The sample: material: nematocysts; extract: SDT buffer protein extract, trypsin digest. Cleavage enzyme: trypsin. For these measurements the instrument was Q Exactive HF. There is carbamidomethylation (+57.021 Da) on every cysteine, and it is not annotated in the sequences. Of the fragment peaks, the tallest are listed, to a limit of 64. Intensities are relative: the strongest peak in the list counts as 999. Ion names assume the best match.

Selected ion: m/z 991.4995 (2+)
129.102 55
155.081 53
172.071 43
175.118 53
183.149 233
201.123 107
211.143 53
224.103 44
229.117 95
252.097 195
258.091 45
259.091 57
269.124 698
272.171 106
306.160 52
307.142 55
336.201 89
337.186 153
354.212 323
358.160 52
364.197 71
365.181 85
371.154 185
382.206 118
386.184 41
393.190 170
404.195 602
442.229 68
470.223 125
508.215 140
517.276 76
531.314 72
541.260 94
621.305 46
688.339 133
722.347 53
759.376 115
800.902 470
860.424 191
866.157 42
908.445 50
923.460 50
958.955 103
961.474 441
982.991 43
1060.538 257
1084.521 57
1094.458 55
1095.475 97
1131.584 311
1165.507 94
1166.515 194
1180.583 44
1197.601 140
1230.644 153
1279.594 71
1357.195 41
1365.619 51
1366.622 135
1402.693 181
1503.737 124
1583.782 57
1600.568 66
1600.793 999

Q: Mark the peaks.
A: {"y2+": 307.142, "y3+": 404.195, "y4+": 517.276, "y6+": 688.339, "y7+": 759.376, "y8+": 860.424, "y9+": 961.474, "y10+": 1060.538, "y11+": 1131.584, "y12+": 1230.644, "y14+": 1402.693, "y15+": 1503.737, "y16+": 1600.793, "y16++": 800.902, "b2+": 172.071, "b3+": 269.124, "b4+": 382.206, "y1-H2O+": 129.102, "y3-H2O+": 386.184, "b3-NH3+": 252.097, "b4-H2O+": 364.197, "b4-NH3+": 365.181, "a4+": 354.212, "parent-NH3++": 982.991, "GP internal": 155.081, "PL-CO internal": 183.149, "VT internal": 201.123, "PL internal": 211.143, "PC internal": 258.091, "PTGD internal": 371.154, "PTGDV internal": 470.223, "PTGDVA internal": 541.260}

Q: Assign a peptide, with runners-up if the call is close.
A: {"NGPLPTGDVAVTTAGNLPCK": "firm, 99%"}

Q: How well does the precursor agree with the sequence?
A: Theoretical m/z 991.5042; mass error -4.8 ppm.

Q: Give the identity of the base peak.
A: You are looking at y16+ at m/z 1600.793, which corresponds to the last 16 residues (PTGDVAVTTAGNLPCK), charge 1+.

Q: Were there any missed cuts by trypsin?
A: The peptide contains none.